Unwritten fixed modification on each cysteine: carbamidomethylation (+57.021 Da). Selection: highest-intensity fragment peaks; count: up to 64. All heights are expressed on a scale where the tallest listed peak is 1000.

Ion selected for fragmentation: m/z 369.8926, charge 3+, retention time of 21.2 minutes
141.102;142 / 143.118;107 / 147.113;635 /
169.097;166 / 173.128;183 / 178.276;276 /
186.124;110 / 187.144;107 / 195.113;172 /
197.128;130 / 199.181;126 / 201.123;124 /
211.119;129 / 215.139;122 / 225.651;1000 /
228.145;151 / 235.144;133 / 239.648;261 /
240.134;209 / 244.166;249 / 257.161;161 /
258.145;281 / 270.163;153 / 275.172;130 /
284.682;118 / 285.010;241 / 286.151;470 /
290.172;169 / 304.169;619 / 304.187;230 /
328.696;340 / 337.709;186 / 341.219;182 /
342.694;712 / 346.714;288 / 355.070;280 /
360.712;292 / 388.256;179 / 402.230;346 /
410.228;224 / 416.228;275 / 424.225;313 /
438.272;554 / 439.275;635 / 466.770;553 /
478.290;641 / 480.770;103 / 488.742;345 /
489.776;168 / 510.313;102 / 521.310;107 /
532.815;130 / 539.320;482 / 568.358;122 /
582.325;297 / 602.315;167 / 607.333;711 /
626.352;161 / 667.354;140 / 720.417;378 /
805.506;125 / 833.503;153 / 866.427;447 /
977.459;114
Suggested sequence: ARLHEILQK
Match confidence: 99%
Close rivals: none
Modified residues: none | Calculated monoisotopic mass: 1106.6560 Da | Intensity explained: 28% | Backbone bonds with an ion: 6 of 8 | Measured neutral mass: 1106.656 Da | Order not shown by the fragments: A1-R2, L3-H4
Ion assignments:
- y1, 147.113
- y2, 275.172
- y3, 388.256
- b2, 228.145
- b4, 478.290
- b4++, 239.648
- b5, 607.333
- b5++, 304.169
- b6, 720.417
- b6++, 360.712
- b7, 833.503
- y2-H2O, 257.161
- y2-NH3, 258.145
- b2-NH3, 211.119
- a7, 805.506

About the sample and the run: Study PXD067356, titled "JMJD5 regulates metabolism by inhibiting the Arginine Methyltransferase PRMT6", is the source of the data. The study's record names Homo sapiens and Mus musculus. Conditions of this sample: genotype: JMJD5 catalytically dead mutant. Digestion of the proteins employed trypsin. Instrument: Orbitrap Fusion Lumos (fragmentation by HCD).